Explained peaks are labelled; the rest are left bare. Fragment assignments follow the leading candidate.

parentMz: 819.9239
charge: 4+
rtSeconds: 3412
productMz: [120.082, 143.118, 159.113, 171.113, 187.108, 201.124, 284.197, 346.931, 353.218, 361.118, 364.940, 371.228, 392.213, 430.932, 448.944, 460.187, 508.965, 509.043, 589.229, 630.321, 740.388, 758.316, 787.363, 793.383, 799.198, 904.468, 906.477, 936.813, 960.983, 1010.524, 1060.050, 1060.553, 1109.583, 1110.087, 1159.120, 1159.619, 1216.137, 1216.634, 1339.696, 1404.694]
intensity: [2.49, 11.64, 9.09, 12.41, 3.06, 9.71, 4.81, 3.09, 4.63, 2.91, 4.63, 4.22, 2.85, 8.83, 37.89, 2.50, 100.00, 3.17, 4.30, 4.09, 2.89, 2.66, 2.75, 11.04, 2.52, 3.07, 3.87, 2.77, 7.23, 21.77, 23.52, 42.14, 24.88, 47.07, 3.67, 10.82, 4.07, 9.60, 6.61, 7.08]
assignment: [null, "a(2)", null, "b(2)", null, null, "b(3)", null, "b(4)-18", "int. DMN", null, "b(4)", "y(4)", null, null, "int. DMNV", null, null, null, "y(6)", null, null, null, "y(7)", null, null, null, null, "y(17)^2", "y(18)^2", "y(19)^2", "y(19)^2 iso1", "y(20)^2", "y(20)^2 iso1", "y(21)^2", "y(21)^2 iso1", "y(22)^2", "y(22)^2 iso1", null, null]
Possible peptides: {"GLLSVEDMNVVVVDWNRGATTLIYTHASSK isolated at M+1": 0.90}
Formula: C144H231N39O46S | Theoretical neutral mass: 3274.6656 Da | Share of listed intensity explained: 54% | Backbone bonds with an ion: 12 of 29 | Organism: Homo sapiens | Measured neutral mass: 3275.666 Da (M+1 peak) | Residues the ladder does not order: G1-L2, V5-M8, D14-I23, T25-H26, A27-K30

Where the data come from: Sample species: Homo sapiens. The peptides result from digestion with trypsin. The method of fragmentation was HCD.